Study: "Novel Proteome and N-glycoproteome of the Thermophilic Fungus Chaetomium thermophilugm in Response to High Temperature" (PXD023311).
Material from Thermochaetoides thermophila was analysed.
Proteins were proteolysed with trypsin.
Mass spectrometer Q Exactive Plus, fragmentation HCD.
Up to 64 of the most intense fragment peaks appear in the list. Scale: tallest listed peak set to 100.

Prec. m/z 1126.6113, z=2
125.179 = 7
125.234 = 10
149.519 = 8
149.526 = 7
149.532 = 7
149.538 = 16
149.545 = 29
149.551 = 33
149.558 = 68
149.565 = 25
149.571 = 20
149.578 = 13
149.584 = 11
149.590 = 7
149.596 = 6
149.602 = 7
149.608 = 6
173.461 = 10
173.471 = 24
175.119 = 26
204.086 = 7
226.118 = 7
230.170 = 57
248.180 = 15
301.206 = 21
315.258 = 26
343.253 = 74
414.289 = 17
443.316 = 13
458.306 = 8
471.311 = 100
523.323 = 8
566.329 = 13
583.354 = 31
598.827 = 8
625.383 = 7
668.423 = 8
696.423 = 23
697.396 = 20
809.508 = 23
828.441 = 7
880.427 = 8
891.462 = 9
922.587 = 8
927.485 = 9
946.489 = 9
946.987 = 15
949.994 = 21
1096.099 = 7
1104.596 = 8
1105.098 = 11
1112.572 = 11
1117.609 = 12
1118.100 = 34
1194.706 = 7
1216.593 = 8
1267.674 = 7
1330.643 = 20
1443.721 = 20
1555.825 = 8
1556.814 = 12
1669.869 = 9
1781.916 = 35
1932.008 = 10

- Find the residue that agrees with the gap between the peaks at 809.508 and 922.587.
  Gap: 113.079 | Match: leucine or isoleucine (L/I) | Residue mass: 113.084

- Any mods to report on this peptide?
  Yes. The peptide carries the following: a TMT 6/10/11-plex tag on the N-terminus.

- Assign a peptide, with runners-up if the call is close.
  (+229.16)-IQPGAILNSAMTENPPTLR (99%)

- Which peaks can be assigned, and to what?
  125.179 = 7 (?)
125.234 = 10 (?)
149.519 = 8 (?)
149.526 = 7 (?)
149.532 = 7 (?)
149.538 = 16 (?)
149.545 = 29 (?)
149.551 = 33 (?)
149.558 = 68 (?)
149.565 = 25 (?)
149.571 = 20 (?)
149.578 = 13 (?)
149.584 = 11 (?)
149.590 = 7 (?)
149.596 = 6 (?)
149.602 = 7 (?)
149.608 = 6 (?)
173.461 = 10 (?)
173.471 = 24 (?)
175.119 = 26 (y1)
204.086 = 7 (?)
226.118 = 7 (int(QP))
230.170 = 57 (intact tag)
248.180 = 15 (?)
301.206 = 21 (?)
315.258 = 26 (a1)
343.253 = 74 (b1)
414.289 = 17 (?)
443.316 = 13 (a2)
458.306 = 8 (?)
471.311 = 100 (b2)
523.323 = 8 (?)
566.329 = 13 (y5-17)
583.354 = 31 (y5)
598.827 = 8 (?)
625.383 = 7 (b4)
668.423 = 8 (a5)
696.423 = 23 (b5)
697.396 = 20 (y6)
809.508 = 23 (b6)
828.441 = 7 (?)
880.427 = 8 (?)
891.462 = 9 (y17^2)
922.587 = 8 (b7)
927.485 = 9 (y8)
946.489 = 9 (y18-18^2)
946.987 = 15 (y18-17^2)
949.994 = 21 (?)
1096.099 = 7 (?)
1104.596 = 8 (?)
1105.098 = 11 (?)
1112.572 = 11 (?)
1117.609 = 12 (precursor-18^2)
1118.100 = 34 (precursor-17^2)
1194.706 = 7 (b10)
1216.593 = 8 (y11)
1267.674 = 7 (?)
1330.643 = 20 (y12)
1443.721 = 20 (y13)
1555.825 = 8 (b13)
1556.814 = 12 (y14)
1669.869 = 9 (b14)
1781.916 = 35 (y17)
1932.008 = 10 (?)

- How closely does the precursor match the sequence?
  Error in ppm: -5.2 (calculated m/z 1126.6171).

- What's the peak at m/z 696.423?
  That peak, m/z 696.423, is b5: the first 5 residues (IQPGA), charge 1+.